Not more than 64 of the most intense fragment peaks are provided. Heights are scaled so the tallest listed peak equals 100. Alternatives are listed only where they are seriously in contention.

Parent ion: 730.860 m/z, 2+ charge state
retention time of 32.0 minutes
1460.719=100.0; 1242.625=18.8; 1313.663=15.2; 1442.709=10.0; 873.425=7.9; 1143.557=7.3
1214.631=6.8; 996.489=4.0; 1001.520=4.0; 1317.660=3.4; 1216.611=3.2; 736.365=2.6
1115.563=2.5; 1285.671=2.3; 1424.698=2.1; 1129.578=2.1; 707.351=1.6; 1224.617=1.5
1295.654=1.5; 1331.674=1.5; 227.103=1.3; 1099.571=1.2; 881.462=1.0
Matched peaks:
| m/z | ion |
|---|---|
| 1460.719 | precursor |
| 1242.625 | b10 |
| 1313.663 | b11 |
| 873.425 | y7 |
| 1143.557 | b9 |
| 1214.631 | a10 |
| 996.489 | b8 |
| 1001.520 | y8 |
| 1317.660 | y11 |
| 1216.611 | y10 |
| 736.365 | y6 |
| 1115.563 | a9 |
| 1285.671 | a11 |
| 1129.578 | y9 |
| 707.351 | b6-H2O |
| 1224.617 | b10-H2O |
| 1295.654 | b11-H2O |
| 227.103 | b2-H2O |
| 881.462 | b7 |
ID: (ac)-TTSQKHRDFVAE
Posterior probability: 99%
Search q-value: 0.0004 | Protein match: Barrier-to-autointegration factor (BANF1, O75531) | Position in protein: 2-13 | Order not shown by the fragments: none

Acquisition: The analysed material came from Homo sapiens. Recorded for this sample: strain: HCT116; material: colon cancer cells. These peptides were analyzed without prior protease digestion. MS/MS acquired on Orbitrap Fusion Lumos.